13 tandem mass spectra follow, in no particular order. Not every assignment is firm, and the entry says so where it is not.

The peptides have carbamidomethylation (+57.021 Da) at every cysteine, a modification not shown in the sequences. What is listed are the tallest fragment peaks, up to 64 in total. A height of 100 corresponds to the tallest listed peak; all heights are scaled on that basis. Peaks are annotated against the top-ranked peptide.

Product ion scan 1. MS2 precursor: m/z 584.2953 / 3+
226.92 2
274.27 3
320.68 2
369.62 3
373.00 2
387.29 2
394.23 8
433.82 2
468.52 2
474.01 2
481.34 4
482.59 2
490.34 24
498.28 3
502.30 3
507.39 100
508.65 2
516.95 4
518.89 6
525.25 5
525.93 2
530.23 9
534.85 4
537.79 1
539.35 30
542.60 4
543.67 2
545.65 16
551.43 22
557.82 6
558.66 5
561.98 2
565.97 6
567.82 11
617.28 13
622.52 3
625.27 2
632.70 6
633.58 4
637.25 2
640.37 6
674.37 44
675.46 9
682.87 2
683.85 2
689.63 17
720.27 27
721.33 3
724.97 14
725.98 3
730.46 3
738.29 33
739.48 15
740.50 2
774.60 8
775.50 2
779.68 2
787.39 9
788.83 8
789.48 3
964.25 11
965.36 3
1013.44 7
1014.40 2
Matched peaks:
274.27: y2
387.29: y3
394.23: y7^2
490.34: b9-H3PO4^2
502.30: y4
507.39: y9^2
518.89: b10-H3PO4^2
530.23: b9-H2O^2
539.35: b9^2 or b5-H3PO4
557.82: y10^2
567.82: b10^2
617.28: y5
637.25: b5
640.37: b6-H3PO4
674.37: y6
675.46: y6+i
682.87: b12^2
720.27: b6-H2O
738.29: b6
787.39: y7
788.83: b14^2 or y14-H2O^2
1013.44: y9
1014.40: y9+i
Top candidate: RSIS[Phospho]ITPEIGDDIVR, probability 0.60; or RS[Phospho]ISITPEIGDDIVR, probability 0.40
Precursor neutral mass: 1749.864 Da

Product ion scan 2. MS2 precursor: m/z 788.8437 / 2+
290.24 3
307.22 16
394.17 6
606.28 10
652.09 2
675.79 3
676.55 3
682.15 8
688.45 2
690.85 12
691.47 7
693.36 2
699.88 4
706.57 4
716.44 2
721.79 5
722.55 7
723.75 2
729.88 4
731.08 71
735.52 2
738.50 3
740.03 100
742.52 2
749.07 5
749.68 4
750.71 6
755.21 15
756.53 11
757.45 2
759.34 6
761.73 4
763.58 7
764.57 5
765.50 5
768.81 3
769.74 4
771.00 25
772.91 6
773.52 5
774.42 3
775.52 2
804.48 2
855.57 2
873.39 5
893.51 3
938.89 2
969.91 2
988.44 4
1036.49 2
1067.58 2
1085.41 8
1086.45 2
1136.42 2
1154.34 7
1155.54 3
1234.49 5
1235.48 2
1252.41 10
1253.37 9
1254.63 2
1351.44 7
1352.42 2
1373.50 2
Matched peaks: no ion series assigned
Top candidate: no confident match
Precursor neutral mass: 1575.673 Da

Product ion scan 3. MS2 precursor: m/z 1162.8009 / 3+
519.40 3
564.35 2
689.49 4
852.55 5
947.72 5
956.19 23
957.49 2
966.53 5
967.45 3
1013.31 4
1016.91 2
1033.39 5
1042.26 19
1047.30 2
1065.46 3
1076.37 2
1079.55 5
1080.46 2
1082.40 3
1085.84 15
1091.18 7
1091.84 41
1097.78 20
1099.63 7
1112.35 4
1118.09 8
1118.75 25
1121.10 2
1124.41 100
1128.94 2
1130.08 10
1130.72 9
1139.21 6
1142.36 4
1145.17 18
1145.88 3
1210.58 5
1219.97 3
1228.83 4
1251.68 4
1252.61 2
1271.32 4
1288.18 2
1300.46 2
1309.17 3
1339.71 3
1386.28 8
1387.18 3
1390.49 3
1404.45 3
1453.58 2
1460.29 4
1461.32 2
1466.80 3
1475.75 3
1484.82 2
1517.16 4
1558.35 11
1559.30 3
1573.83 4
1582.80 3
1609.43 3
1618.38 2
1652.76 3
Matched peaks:
519.40: y5
564.35: b5-H3PO4
689.49: y7
852.55: y8
956.19: y18^2
966.53: y9
967.45: y9+i
1042.26: y20^2
1079.55: y10
1080.46: y10+i
1099.63: y21^2
1142.36: b9-H2O
1210.58: y11
1228.83: y23^2
1271.32: b10-H2O
1339.71: y12
1386.28: b11-H2O
1387.18: b11-H2O+i
1404.45: b11
1453.58: y13
1558.35: b13-H2O
1559.30: b13-H2O+i
1573.83: y29-H3PO4^2
Top candidate: EIS[Phospho]HDS[Phospho]SDEEDGDGGKNTNEMLNYGLTIASK, probability 0.40; or EIS[Phospho]HDSS[Phospho]DEEDGDGGKNTNEMLNYGLTIASK, probability 0.30; or EISHDS[Phospho]S[Phospho]DEEDGDGGKNTNEMLNYGLTIASK, probability 0.25
Precursor neutral mass: 3485.381 Da

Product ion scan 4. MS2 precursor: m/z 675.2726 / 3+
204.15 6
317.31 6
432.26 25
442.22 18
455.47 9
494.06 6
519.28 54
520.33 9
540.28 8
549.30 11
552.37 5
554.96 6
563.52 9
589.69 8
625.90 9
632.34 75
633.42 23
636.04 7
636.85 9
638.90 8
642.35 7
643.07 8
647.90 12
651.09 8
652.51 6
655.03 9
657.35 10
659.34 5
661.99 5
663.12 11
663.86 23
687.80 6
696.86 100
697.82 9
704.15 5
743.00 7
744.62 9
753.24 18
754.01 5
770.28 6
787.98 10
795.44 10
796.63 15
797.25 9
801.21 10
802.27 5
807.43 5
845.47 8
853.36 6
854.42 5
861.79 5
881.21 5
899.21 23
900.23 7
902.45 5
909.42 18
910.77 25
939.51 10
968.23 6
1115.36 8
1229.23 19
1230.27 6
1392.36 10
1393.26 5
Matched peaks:
204.15: y2
317.31: y3
432.26: y4
442.22: b5-H3PO4
455.47: y8^2
519.28: y5
520.33: y5+i
549.30: b10-H2O^2
563.52: y10^2
632.34: y6
633.42: y6+i
643.07: p-H3PO4^3
647.90: b12-H3PO4^2
655.03: b6
687.80: b12-H2O^2
696.86: b12^2
704.15: b13-H3PO4^2
743.00: y13^2
753.24: b13^2
770.28: b7
787.98: b14-H2O^2
795.44: y7
796.63: b14^2
801.21: b8-H3PO4
802.27: b8-H3PO4+i
845.47: b15-H2O^2
861.79: b16-H3PO4^2
881.21: b8-H2O
899.21: b8
900.23: b8+i
909.42: y8
910.77: b16^2
939.51: b17^2
968.23: b9-H2O
1115.36: b10
1229.23: b11
1230.27: b11+i
1392.36: b12
1393.26: b12+i
Top candidate: SGES[Phospho]VDDESENYLSDLGK, probability 0.60; or S[Phospho]GESVDDESENYLSDLGK, probability 0.40
Precursor neutral mass: 2022.796 Da

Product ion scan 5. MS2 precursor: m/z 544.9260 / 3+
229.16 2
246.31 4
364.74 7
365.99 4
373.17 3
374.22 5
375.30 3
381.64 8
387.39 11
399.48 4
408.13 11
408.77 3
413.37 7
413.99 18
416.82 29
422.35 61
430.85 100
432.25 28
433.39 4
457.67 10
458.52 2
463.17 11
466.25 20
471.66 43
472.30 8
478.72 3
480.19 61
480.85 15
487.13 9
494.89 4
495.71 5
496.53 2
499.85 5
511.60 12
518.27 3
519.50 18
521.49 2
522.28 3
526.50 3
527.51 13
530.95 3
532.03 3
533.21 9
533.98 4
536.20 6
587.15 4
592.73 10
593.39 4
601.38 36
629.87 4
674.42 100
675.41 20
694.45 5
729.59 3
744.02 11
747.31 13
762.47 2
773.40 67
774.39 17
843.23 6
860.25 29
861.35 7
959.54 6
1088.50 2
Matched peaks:
229.16: y2-NH3
246.31: y2
374.22: b6^2
381.64: b7-H3PO4^2
387.39: y7^2
430.85: b7^2
432.25: y4
433.39: y4+i
471.66: b8-H2O^2 or b8-NH3^2
480.19: b8^2
495.71: b9-H3PO4^2
592.73: b10-NH3^2 or b10-H2O^2
601.38: b10^2
629.87: b11^2
674.42: y6
675.41: y6+i
694.45: b12^2
744.02: b13^2
747.31: b6
762.47: b7-H3PO4
773.40: y7
774.39: y7+i
860.25: b7
959.54: b8
1088.50: b9
Top candidate: VHS[Phospho]DNNLVELGEVK, probability 0.99
Modifications: phosphorylation on S3; Chemical formula: C66H110N19O27P; Backbone bonds with an ion: 8 of 13; Precursor neutral mass: 1631.756 Da

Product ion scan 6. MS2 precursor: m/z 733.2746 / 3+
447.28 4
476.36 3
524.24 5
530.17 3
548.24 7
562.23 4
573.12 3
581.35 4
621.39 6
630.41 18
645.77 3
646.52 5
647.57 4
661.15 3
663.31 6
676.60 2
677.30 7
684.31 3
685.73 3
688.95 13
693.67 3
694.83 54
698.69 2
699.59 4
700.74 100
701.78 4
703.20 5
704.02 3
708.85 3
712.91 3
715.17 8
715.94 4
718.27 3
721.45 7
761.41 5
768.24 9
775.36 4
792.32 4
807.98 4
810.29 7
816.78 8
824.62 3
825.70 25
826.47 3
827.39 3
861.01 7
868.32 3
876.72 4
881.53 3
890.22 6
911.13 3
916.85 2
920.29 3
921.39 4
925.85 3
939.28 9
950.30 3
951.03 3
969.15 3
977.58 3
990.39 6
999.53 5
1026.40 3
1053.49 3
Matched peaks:
447.28: y4
548.24: b5
562.23: y5
630.41: y11^2 or b11-H2O^2
663.31: b6
677.30: y6
694.83: y12^2
700.74: p-H3PO4^3
768.24: y13^2
792.32: b7-H2O
810.29: b7
825.70: y14^2
939.28: b8
1053.49: b9
Top candidate: LSFAEDFENGS[Phospho]DEDDGENK, probability 0.99
Modifications: phosphorylation on S11; Chemical formula: C87H125N22O43P; Backbone bonds with an ion: 8 of 18; Source protein: Protein XAP5 CIRCADIAN TIMEKEEPER (XCT, Q8H110); Precursor neutral mass: 2196.802 Da

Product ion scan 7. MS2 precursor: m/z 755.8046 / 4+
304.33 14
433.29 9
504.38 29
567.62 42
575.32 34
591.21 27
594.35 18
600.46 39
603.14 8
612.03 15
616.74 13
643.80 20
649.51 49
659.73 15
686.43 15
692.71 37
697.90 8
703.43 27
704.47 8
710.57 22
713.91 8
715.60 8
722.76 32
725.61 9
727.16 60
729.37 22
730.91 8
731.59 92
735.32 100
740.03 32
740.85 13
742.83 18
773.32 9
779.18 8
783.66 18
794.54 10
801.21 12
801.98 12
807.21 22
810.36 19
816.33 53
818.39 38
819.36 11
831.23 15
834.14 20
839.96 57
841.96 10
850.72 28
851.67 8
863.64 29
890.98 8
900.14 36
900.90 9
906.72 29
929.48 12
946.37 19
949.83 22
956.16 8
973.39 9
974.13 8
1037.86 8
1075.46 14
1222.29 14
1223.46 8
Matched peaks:
304.33: y2
433.29: y3
504.38: y4
575.32: y5
600.46: b15^3
612.03: y10^2
649.51: b16^3
686.43: y6-NH3 or b17-H2O^3
692.71: b17^3
703.43: y6
704.47: y6+i
710.57: y18^3
731.59: p-H3PO4^4
735.32: b18^3
816.33: b20^3
818.39: y7
819.36: y7+i
839.96: b21^3
850.72: b14^2 or b15-H3PO4^2
863.64: b22^3
890.98: b15-H2O^2
900.14: b15^2
906.72: b23^3
946.37: y8
973.39: b16^2
1037.86: b17^2
1075.46: y9
Top candidate: HSEENQS[Phospho]PHHHANNVM[Oxidation]EQDQAAEER, probability 0.70; or HS[Phospho]EENQSPHHHANNVM[Oxidation]EQDQAAEER, probability 0.30
Precursor neutral mass: 3019.189 Da

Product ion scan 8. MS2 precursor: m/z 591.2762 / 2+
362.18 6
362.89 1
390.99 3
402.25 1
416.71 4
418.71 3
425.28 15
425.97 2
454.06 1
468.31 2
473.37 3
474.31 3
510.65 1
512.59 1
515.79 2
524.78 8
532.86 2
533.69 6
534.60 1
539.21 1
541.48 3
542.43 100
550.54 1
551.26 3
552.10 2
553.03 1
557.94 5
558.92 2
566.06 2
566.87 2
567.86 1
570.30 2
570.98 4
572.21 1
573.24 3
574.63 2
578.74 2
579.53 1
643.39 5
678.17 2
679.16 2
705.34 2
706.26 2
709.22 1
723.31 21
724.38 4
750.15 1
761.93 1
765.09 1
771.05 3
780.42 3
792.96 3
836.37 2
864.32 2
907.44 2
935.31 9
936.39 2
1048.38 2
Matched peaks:
425.28: y8-H3PO4^2
473.37: y4
542.43: p-H3PO4^2
643.39: y6
Top candidate: SFS[Phospho]HGLANLR, probability 0.85; or S[Phospho]FSHGLANLR, probability 0.05
Modifications: phosphorylation on S3; Chemical formula: C48H77N16O17P; Backbone bonds with an ion: 2 of 9; Precursor neutral mass: 1180.538 Da

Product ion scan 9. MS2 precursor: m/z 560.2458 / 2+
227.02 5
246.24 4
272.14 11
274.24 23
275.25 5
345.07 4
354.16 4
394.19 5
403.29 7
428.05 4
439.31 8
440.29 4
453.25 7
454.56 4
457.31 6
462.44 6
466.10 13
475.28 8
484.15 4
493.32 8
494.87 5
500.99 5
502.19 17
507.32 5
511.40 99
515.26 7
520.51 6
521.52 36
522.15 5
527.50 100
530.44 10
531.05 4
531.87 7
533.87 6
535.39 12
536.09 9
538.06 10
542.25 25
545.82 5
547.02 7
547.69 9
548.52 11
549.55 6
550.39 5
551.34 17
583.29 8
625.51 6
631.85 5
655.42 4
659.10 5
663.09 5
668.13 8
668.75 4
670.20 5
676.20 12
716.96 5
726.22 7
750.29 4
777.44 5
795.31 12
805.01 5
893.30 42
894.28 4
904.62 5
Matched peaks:
227.02: b2
272.14: y2
394.19: b3
439.31: y3
484.15: b5-H3PO4
511.40: p-H3PO4^2
527.50: y5-H3PO4
538.06: y4
551.34: p-H2O^2
583.29: b6-H3PO4
726.22: y6
750.29: b7-H3PO4
795.31: y7-H3PO4
893.30: y7
894.28: y7+i
Top candidate: IIS[Phospho]TSVS[Phospho]PR, probability 0.95
Modifications: phosphorylation on S3 and phosphorylation on S7; Chemical formula: C41H76N12O20P2; Backbone bonds with an ion: 5 of 8; Source protein: (thale cress) hypothetical protein (At1g16520, A0A178W1A5); Precursor neutral mass: 1118.477 Da

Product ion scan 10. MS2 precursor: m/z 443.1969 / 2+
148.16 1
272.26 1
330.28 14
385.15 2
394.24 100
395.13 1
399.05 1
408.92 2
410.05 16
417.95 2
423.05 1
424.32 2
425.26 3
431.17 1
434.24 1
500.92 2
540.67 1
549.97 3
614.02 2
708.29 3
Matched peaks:
385.15: y3
394.24: p-H3PO4^2
500.92: b4
Top candidate: FS[Phospho]GEIPR, probability 0.35; or GS[Phospho]FELPR, probability 0.25; or other, probability 0.40
Precursor neutral mass: 884.379 Da

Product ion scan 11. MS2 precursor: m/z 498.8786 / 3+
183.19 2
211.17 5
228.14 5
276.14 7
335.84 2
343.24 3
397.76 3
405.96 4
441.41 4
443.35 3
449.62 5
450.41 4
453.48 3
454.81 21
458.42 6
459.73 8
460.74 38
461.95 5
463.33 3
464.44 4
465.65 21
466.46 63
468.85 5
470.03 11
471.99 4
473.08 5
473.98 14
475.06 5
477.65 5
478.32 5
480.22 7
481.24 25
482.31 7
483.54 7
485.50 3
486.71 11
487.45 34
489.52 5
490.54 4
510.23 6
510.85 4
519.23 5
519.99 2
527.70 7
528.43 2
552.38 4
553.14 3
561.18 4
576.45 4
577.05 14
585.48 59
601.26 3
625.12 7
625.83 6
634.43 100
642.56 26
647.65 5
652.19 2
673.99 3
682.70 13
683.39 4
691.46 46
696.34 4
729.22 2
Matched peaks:
228.14: b2
276.14: y2
343.24: b3
454.81: y7^2
466.46: p-H3PO4^3
470.03: b8^2 or y8-H3PO4^2
577.05: y9^2
585.48: y10-H3PO4^2
634.43: y10^2
642.56: y11-H3PO4^2
682.70: y11-H2O^2 or y11-NH3^2
691.46: y11^2
696.34: y6-H3PO4
Top candidate: LNDDENTHIS[Phospho]TR, probability 0.65; or LNDDENT[Phospho]HISTR, probability 0.35
Precursor neutral mass: 1493.614 Da

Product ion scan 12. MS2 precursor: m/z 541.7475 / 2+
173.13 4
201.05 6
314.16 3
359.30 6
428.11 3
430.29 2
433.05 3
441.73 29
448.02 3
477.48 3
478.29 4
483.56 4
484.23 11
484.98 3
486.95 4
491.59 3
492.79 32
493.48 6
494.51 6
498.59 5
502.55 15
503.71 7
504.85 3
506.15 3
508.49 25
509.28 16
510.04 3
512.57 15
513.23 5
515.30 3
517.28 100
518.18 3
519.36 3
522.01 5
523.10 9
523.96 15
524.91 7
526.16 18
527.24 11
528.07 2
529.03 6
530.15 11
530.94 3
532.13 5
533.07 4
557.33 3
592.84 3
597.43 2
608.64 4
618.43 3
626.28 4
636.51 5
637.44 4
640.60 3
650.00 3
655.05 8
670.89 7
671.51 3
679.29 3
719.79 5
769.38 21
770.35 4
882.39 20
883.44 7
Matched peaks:
173.13: a2
201.05: b2
314.16: b3
359.30: y3
441.73: y7^2
492.79: p-H3PO4^2
526.16: y4
626.28: b6-H3PO4
769.38: y6
770.35: y6+i
882.39: y7
883.44: y7+i
Top candidate: SLLNES[Phospho]PSR, probability 0.95
Modifications: phosphorylation on S6; Chemical formula: C41H72N13O19P; Backbone bonds with an ion: 4 of 8; Precursor neutral mass: 1081.480 Da

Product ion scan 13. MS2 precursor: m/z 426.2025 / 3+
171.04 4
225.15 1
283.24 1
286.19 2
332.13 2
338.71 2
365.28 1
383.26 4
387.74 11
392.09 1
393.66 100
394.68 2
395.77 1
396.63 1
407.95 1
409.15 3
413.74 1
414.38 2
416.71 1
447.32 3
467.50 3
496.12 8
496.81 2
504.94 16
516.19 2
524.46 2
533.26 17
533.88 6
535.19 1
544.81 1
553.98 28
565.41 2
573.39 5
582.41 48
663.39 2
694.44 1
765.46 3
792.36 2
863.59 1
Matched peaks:
171.04: b2
387.74: y6-H2O^2
393.66: p-H3PO4^3
447.32: y9-H3PO4^2
467.50: b10-H3PO4^2
504.94: y10-H3PO4^2
533.26: y11-H3PO4^2
553.98: y10^2
565.41: y5-H3PO4
573.39: y11-H2O^2
582.41: y11^2
663.39: y5
694.44: y6-H3PO4
765.46: y7-H3PO4
Top candidate: LGDGAAES[Phospho]LHVK, probability 0.99
Modifications: phosphorylation on S8; Chemical formula: C51H86N15O21P; Backbone bonds with an ion: 3 of 11; Precursor neutral mass: 1275.586 Da

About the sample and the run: Taxonomy: Arabidopsis thaliana. Digestion of the proteins employed trypsin. The peptides were measured on LTQ Orbitrap. The fragment scans are low resolution (about ±0.5 m/z).